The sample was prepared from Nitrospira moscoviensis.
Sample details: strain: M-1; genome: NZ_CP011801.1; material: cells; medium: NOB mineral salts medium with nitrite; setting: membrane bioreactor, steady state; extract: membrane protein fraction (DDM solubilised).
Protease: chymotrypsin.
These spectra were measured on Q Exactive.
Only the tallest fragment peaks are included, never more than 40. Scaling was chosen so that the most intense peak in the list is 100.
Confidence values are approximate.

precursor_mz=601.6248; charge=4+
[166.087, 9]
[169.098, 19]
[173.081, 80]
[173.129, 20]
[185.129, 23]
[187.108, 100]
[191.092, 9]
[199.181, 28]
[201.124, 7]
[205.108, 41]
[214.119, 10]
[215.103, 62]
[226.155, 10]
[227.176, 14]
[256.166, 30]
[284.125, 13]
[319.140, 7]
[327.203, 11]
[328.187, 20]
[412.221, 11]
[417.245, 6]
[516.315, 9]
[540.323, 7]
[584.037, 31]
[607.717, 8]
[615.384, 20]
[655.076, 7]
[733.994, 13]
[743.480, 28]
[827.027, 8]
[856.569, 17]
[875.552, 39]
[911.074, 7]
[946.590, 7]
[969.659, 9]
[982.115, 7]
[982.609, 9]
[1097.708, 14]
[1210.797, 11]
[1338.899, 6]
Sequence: DVILAAAPADKKIQIIKVVREL
Match confidence: 0.99
Other candidates: n/a
Chemical formula: C110H195N29O30
Monoisotopic mass: 2402.4625 Da
Precursor mass error: +3.2 ppm
Share of listed intensity explained: 75%
Source protein: Multifunctional fusion protein (rplJL, A0A0K2G9H7)
Protein positions: 246-267
Measured neutral mass: 2402.470 Da
Order taken from the database: D1-V2, A9-D10, Q14-I15, R20-L22
Fragment ions:
169.098,AP internal
185.129,LA internal
187.108,a2
199.181,IL-CO internal
214.119,AAA internal
215.103,b2
227.176,IL internal
256.166,LAA internal
284.125,PAD internal
327.203,LAAA internal
328.187,b3
412.221,PADK internal
417.245,y3
516.315,y4
584.037,y15^3
607.717,y16^3
615.384,y5
655.076,y18^3
733.994,y12^2
743.480,y6
827.027,y14^2
856.569,y7
875.552,y15^2
911.074,y16^2
946.590,y17^2
982.115,y18^2
982.609,y18^2 M+1
1097.708,y9
1210.797,y10
1338.899,y11